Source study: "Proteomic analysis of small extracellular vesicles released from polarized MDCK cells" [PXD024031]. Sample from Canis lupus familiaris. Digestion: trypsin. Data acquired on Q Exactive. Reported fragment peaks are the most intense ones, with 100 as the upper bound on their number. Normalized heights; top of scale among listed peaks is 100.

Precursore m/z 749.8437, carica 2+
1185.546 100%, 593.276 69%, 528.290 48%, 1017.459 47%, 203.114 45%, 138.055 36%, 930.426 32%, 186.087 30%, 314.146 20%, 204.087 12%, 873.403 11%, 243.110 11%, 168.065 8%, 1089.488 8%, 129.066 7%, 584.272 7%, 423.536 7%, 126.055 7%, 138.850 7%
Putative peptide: AGGQPASGGC(+57.02)QPAGQR
Est. probability: 90%
Alternatives: n/a
Modified residues: carbamidomethylation on C10 | Molecular formula: C58H95N23O22S | Calculated mass: 1497.6743 Da | Mass error: -1.0 ppm | Bond coverage: 7 of 15 | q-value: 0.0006 | Observed mass: 1497.673 Da
Peak labels: 129.066 = b2, 186.087 = b3, 243.110 = internal GGQ, 314.146 = b4, 528.290 = y5, 584.272 = y12-18^2, 593.276 = y12^2, 873.403 = y8, 930.426 = y9, 1017.459 = y10, 1185.546 = y12